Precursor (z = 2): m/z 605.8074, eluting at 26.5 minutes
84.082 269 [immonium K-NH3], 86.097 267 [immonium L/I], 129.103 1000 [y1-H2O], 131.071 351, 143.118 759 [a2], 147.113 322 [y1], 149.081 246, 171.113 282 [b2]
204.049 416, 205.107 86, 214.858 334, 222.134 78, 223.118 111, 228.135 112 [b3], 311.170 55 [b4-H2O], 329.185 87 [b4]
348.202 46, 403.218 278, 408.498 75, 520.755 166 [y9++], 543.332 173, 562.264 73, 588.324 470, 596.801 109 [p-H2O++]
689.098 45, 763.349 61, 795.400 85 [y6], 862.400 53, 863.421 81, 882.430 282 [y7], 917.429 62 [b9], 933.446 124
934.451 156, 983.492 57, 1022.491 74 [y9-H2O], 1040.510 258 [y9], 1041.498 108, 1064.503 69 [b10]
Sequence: GLGTSTDREFK (99%)
PTMs: none
Molecular formula: C51H83N15O19
Calculated mass: 1209.5990 Da
Precursor mass error: +1.1 ppm
Explained intensity: 55%
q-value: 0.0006
From protein: DNA topoisomerase 2 (PF3D7_1433500, Q8ILC8)
Residues: 651-661
Taxon: Plasmodium falciparum
Precursor neutral mass: 1209.600 Da

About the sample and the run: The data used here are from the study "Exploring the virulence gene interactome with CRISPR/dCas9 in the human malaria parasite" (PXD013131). The sample originates from Plasmodium falciparum 3D7. Experimental condition: strain: 3D7. Digestion: trypsin. For these measurements the instrument was Q Exactive HF-X and fragmentation was done by HCD.